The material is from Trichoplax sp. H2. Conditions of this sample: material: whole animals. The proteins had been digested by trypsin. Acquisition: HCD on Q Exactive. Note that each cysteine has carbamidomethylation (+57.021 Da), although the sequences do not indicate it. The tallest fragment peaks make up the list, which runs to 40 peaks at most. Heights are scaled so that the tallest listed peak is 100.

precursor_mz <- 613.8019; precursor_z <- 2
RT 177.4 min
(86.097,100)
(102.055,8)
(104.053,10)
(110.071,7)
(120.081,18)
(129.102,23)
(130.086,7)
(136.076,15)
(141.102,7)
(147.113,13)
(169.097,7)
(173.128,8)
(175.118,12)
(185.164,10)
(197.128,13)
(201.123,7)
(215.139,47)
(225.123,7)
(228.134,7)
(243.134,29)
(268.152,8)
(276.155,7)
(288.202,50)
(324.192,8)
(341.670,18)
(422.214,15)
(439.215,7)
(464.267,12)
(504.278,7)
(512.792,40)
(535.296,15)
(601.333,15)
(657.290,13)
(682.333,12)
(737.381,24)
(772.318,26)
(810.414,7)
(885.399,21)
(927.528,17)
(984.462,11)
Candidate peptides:
1. ELVIDSMYEK, secure, 99%
Modified residues: none; Formula: C54H87N11O19S; Explained intensity: 51%; Cleavages seen: 7 of 9; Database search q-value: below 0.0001; Measured neutral mass: 1225.589 Da
Annotation: 86.097 [immonium L/I] | 215.139 [a2] | 243.134 [b2] | 772.318 [y6] | 129.102 [y1-H2O] | 885.399 [y7] | 136.076 [immonium Y] | 657.290 [y5] | 147.113 [y1] | 984.462 [y8] | 104.053 [immonium M] | 324.192 [b3-H2O] | 102.055 [a1] | 225.123 [b2-H2O] | 439.215 [y3] | 276.155 [y2] | 130.086 [y1-NH3]